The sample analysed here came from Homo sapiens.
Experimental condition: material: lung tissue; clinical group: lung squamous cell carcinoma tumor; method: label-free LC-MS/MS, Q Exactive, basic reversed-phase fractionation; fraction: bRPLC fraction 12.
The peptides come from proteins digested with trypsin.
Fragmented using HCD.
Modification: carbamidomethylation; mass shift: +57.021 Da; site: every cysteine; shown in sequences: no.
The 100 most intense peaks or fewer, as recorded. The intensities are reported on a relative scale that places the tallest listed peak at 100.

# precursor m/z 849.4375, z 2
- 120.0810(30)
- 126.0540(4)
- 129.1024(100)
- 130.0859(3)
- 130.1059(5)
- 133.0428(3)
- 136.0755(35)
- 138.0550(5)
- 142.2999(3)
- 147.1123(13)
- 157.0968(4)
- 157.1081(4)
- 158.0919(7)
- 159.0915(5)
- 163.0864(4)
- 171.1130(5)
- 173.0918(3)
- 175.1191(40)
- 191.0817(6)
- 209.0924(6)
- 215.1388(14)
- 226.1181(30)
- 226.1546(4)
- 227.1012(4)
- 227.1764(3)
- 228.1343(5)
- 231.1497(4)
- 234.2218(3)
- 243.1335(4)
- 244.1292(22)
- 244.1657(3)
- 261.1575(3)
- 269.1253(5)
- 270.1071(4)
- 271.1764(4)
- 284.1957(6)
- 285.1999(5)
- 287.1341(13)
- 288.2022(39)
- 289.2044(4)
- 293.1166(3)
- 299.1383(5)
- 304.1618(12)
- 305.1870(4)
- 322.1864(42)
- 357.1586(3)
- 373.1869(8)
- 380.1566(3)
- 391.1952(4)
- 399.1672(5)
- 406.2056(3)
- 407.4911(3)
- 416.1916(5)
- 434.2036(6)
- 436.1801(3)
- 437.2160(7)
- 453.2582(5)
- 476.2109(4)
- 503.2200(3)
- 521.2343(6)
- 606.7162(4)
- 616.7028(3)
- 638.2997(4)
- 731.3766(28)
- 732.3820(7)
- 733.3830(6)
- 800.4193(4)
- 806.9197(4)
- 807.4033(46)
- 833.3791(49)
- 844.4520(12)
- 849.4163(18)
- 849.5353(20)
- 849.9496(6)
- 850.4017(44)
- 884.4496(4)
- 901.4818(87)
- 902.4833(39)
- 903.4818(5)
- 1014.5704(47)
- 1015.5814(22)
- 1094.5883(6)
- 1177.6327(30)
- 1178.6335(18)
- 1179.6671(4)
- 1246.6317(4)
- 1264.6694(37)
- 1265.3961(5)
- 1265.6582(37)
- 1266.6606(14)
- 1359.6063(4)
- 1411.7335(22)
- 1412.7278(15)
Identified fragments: 901.4818 y8 | 1014.5704 y9 | 175.1191 y1 | 288.2022 y2 | 902.4833 y8 iso1 | 1264.6694 y11 | 136.0755 immonium Y | 1177.6327 y10 | 120.0810 immonium F | 731.3766 y6 | 1015.5814 y9 iso1 | 1411.7335 y12 | 1178.6335 y10 iso1 | 1412.7278 y12 iso1 | 287.1341 b2 | 844.4520 y7 | 732.3820 y6 iso1 | 158.0919 y1-NH3 | 733.3830 y6 iso2 | 284.1957 int(IGL) | 434.2036 b3 | 521.2343 b4 | 903.4818 y8 iso2 | 171.1130 int(IG) | 269.1253 b2-H2O | 228.1343 int(NL) | 416.1916 b3-H2O | 289.2044 y2 iso1 | 884.4496 y8-NH3 | 157.1081 y1-H2O | 271.1764 y2-NH3 | 270.1071 b2-NH3 | 503.2200 b4-H2O | 406.2056 a3
Suggested sequence: (+43.01)-DKFSYIGLSQNNLR
Reliability: very high
Could also be: n/a
PTMs: carbamylation on the N-terminus
Calculated monoisotopic mass: 1696.8533 Da
Cleavages seen: 9 of 13
Protein's organism: Homo sapiens
Neutral mass: 1696.860 Da
Order taken from the database: D1-K2, S9-N12